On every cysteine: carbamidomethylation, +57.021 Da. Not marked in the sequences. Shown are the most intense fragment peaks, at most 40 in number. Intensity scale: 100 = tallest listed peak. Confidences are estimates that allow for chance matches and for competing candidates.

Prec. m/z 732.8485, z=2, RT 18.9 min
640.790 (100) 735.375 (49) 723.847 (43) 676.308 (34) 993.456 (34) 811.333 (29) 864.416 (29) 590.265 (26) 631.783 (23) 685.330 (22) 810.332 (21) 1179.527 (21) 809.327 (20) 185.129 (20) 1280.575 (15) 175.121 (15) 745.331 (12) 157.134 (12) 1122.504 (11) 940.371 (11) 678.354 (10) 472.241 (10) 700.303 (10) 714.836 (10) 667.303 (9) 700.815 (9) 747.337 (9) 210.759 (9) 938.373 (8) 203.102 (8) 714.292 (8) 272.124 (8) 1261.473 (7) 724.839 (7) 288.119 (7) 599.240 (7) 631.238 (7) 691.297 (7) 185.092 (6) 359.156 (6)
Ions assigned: 175.121 y1, 678.354 y7, 735.375 y8, 864.416 y9, 993.456 y10, 1122.504 y11, 1179.527 y12, 590.265 y12^2+, 1280.575 y13, 640.790 y13^2+, 676.308 y14^2+, 185.129 b2, 472.241 b5, 631.783 y13-18^2+, 667.303 y14-18^2+, 157.134 a2, 723.847 parent-18^2+, 288.119 internal TGE, 359.156 internal ATGE
Best hit: LATGEEEGGGSSSKR, 99%
PTMs: none
Monoisotopic mass: 1463.6852 Da
Precursor mass error: -1.9 ppm
Protein: Tyrosine-protein kinase ABL1 (ABL1, P00519)
Taxon: Homo sapiens

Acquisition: The sample originates from Homo sapiens. Sample details: material: cultured breast cancer cells. The protease here was trypsin. Fragmented by HCD.